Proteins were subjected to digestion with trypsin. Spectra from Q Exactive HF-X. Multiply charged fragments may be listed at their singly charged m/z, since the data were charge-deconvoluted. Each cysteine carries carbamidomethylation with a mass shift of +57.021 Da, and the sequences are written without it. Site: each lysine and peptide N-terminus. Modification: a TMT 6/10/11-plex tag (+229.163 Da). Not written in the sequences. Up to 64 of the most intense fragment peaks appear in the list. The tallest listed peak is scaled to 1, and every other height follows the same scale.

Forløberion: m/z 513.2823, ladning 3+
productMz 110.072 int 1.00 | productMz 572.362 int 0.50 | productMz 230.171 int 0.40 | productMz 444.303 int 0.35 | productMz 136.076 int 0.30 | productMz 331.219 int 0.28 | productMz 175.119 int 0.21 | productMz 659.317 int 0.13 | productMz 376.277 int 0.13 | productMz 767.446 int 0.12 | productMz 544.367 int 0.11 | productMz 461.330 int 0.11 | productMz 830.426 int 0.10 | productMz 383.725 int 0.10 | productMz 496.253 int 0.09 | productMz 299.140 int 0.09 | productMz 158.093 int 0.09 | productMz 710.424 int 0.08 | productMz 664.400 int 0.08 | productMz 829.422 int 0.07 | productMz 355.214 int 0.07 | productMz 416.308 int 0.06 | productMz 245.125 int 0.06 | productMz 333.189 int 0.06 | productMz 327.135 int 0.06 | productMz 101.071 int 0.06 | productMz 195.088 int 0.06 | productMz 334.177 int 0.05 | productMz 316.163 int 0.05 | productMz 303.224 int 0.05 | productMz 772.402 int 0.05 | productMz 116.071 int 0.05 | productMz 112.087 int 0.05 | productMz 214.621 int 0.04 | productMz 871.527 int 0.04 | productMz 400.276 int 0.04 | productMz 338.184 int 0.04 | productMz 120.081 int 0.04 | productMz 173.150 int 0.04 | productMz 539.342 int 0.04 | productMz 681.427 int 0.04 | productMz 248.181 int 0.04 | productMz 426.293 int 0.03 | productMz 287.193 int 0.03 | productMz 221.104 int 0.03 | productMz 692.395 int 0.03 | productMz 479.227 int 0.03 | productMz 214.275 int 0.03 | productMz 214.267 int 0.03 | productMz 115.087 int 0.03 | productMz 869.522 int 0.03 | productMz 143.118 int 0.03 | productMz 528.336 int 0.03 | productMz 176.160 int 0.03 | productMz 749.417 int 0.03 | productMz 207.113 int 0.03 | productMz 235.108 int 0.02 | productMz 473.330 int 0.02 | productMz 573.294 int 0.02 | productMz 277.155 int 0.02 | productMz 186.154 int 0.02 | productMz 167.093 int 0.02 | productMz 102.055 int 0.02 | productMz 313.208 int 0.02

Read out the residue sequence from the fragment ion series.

Precursor m/z 513.2823 at 3+ works out to 1536.825 Da neutral mass.

Start at 19.018 (water plus a proton) and follow the y series from the C-terminus:
y1 175.119: +156.101 = R
y3 333.189: +158.070 = possibly A + S, or G + T
y4 496.253: +163.064 = Y
y5 659.317: +163.064 = Y
y6 772.402: +113.085 = L/I
y7 829.422: +57.020 = G
Delta mass, final y ion to intact peptide (MH+): 708.41 = an unassigned stretch

b ions, from the N-terminus, starting at a proton (1.007):
b1 331.219: +330.212 = T with the terminal +229.16
b2 444.303: +113.084 = L/I
b3 572.362: +128.059 = Q

Joining the ladders at b 572.362 and y 829.422: 137.06 = H

Reading, N- to C-terminus: TLQHGLYY[158.070]R (unresolved stretches are given as masses). Each L may be isoleucine.

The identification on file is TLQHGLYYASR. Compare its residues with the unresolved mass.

158.070 Da is AS, whose residues add up to 158.069.
Total: 1536.825 Da calculated, 1536.825 Da from the precursor.

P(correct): 99%
Fragment annotation: 175.119 (y1) | 333.189 (y3) | 496.253 (y4) | 659.317 (y5) | 772.402 (y6) | 829.422 (y7) | 331.219 (b1) | 444.303 (b2) | 572.362 (b3) | 355.214 (b4²⁺) | 383.725 (b5²⁺) | 158.093 (y1-NH3) | 245.125 (y2-NH3) | 316.163 (y3-NH3) | 479.227 (y4-NH3) | 426.293 (b2-H2O) | 692.395 (b4-NH3) | 749.417 (b5-NH3) | 303.224 (a1) | 416.308 (a2) | 544.367 (a3) | 167.093 (internal-HG-CO) | 195.088 (internal-HG) | 207.113 (internal-YA-CO) | 235.108 (internal-YA) | 277.155 (internal-LY) | 299.140 (internal-YY-CO) | 327.135 (internal-YY) | 334.177 (internal-GLY) | 101.071 (imm(Q)) | 110.072 (imm(H)) | 112.087 (imm(R-NH3)) | 136.076 (imm(Y)) | 230.171 (intact tag)